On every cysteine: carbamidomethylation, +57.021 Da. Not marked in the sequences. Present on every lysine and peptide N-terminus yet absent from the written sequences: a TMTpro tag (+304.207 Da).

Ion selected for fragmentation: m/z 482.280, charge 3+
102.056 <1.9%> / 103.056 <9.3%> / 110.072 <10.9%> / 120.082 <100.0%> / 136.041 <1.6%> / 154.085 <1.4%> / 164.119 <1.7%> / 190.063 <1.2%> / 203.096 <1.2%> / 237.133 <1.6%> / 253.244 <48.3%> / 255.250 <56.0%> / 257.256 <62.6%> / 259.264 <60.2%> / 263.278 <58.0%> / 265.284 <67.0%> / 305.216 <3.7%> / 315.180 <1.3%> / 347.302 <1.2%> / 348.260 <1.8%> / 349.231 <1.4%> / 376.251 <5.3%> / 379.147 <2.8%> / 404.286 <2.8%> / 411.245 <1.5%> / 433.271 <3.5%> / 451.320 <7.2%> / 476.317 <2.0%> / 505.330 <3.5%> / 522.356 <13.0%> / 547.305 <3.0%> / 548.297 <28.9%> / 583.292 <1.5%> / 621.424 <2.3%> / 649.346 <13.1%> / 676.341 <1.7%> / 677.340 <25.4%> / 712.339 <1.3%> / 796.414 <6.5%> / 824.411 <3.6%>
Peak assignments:
y(1)	451.32
y(2)	522.36
y(3)	621.42
b(1)	376.25
b(2)	433.27
b(3)	548.30
b(4)	677.34
b(5)	824.41
y(2)-NH3	505.33
a(1)	348.26
a(4)	649.35
a(5)	796.41
imm. E	102.06
imm. F	120.08
intact tag	305.22
Proposed sequence: AGDEFVAK, 99%
Molecular formula: C53[13C]14H107N11[15N]4O19 | Bond coverage: 7 of 7 | Precursor neutral mass: 1443.818 Da

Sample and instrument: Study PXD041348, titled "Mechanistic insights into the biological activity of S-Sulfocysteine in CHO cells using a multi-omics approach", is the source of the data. The biological material was derived from Cricetulus griseus. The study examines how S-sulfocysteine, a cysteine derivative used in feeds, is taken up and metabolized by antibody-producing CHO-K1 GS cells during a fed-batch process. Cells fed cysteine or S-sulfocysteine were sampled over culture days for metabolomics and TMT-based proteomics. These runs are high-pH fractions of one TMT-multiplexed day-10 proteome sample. The sample: run type: fraction series; strain: CHO-K1 GS; material: cells; extract: tryptic peptides, high pH reversed-phase fraction; fraction: fraction 2. Enzymatic digestion was performed using trypsin. Spectra from timsTOF Pro.